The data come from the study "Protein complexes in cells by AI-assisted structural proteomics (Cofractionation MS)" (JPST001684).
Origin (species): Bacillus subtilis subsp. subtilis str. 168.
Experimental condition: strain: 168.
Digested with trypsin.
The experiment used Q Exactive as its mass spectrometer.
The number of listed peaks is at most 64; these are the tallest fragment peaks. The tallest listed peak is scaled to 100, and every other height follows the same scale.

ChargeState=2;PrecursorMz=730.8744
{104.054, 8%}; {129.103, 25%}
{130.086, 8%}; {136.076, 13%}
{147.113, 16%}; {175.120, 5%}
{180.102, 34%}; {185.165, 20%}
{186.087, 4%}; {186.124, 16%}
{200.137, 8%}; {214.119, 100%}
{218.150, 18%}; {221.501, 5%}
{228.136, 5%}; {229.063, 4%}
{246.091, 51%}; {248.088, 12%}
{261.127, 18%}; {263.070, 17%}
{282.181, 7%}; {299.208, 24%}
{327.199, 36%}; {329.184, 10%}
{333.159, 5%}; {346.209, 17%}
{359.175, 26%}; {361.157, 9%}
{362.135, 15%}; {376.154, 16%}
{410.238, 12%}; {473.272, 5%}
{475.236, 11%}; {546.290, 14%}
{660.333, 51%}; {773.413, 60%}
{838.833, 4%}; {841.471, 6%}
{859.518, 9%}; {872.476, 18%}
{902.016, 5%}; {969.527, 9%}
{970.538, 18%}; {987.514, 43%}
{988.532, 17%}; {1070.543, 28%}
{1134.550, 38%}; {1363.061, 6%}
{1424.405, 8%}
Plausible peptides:
  GGVIM(ox)DVINAEQAK, 0.99
Theoretical neutral mass: 1459.7341 Da
Mass error: +0.1 ppm
Explained intensity: 57%
Bonds covered: 9 of 13
From protein: Pyridoxal 5'-phosphate synthase subunit PdxS (pdxS, P37527)
Protein positions: 19-32
Order not fixed by the main ion series: G1-V3, D6-V7, A10-E11
Peaks accounted for: 147.11 = y1 +K, 218.15 = y2 +A, 346.21 = y3 +Q, 546.29 = y5 +AE, 660.33 = y6 +N, 773.41 = y7 +I, 987.51 = y9 +DV, 1134.55 = y10 +M(ox), 214.12 = b3 +GGV, 129.10 = y1-H2O, 130.09 = y1-NH3, 329.18 = y3-NH3, 1070.54 = y10-CH4SO, 410.24 = b5-CH4SO, 186.12 = a3, 186.09 = internal NA, 228.14 = internal IN, 261.13 = internal IM(ox), 263.07 = internal M(ox)D, 376.15 = internal IM(ox)D, 104.05 = immonium M